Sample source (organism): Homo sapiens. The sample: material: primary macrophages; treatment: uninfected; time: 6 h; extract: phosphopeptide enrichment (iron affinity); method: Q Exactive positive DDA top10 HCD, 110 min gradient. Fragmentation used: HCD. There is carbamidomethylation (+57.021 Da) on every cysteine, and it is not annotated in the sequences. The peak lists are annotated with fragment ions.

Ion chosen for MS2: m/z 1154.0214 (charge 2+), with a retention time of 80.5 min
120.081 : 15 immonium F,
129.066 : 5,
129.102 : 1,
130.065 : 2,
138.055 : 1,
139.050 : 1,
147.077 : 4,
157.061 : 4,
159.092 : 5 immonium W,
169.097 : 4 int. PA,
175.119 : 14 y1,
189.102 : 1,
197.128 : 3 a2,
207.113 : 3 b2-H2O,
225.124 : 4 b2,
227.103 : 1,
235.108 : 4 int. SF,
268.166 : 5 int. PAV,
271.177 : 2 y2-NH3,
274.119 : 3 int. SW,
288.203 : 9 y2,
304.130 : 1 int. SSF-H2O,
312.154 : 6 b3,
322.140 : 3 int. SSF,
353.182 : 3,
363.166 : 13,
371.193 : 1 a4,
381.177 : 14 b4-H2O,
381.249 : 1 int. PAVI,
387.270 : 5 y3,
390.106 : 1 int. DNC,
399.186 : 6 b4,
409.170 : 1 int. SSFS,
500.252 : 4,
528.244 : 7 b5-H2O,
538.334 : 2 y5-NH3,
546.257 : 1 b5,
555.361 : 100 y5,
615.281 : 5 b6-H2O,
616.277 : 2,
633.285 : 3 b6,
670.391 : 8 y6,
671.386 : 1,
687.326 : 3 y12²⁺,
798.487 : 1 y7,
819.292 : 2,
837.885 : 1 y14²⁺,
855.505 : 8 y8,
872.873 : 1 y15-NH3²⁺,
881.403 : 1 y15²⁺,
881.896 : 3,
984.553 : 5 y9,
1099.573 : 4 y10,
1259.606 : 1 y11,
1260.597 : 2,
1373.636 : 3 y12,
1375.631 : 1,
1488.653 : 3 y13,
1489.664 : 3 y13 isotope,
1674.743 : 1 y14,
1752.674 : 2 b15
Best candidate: [Gln->pyro-Glu]-QLSSFSWDNCDEGKDPAVIR (firm, 99%)
Molecular formula: C99H147N27O35S | Theoretical neutral mass: 2306.0274 Da | Error: +0.4 ppm | Share of listed intensity explained: 84% | Backbone bonds with an ion: 17 of 19 | Protein's organism: Homo sapiens | Neutral mass: 2306.028 Da